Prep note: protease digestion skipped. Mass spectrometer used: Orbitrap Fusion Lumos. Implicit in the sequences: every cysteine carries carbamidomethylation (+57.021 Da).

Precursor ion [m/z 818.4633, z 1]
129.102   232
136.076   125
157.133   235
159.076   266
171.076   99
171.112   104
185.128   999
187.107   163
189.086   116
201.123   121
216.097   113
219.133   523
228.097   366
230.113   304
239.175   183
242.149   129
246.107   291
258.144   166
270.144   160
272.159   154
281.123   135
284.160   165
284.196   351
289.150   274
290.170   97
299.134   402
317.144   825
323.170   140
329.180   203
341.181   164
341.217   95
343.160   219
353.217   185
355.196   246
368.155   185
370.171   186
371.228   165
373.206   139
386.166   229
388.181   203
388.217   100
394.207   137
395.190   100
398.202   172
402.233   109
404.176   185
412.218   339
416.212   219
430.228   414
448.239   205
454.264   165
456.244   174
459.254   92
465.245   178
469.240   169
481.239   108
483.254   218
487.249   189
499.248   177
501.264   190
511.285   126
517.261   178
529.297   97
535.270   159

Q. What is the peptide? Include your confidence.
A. IAVSTGASL
Conf.: confident, 98%
Could also be: none

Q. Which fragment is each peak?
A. y2 219.133, y3 290.170, y5 448.239, y6 535.270, b2 185.128, b3 284.196, b4 371.228, b6 529.297, y2-H2O 201.123, y3-H2O 272.159, y4-H2O 329.180, y5-H2O 430.228, y6-H2O 517.261, b4-H2O 353.217, b5-H2O 454.264, b6-H2O 511.285, a2 157.133, int. GAS 216.097, int. STG-H2O 228.097, int. TGA 230.113, int. STG 246.107, int. AVS 258.144, int. STGA 317.144

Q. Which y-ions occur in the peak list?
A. y2, y3, y5 and y6.

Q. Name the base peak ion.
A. The signal at m/z 185.128 is annotated b2: the first 2 residues (IA), charge 1+.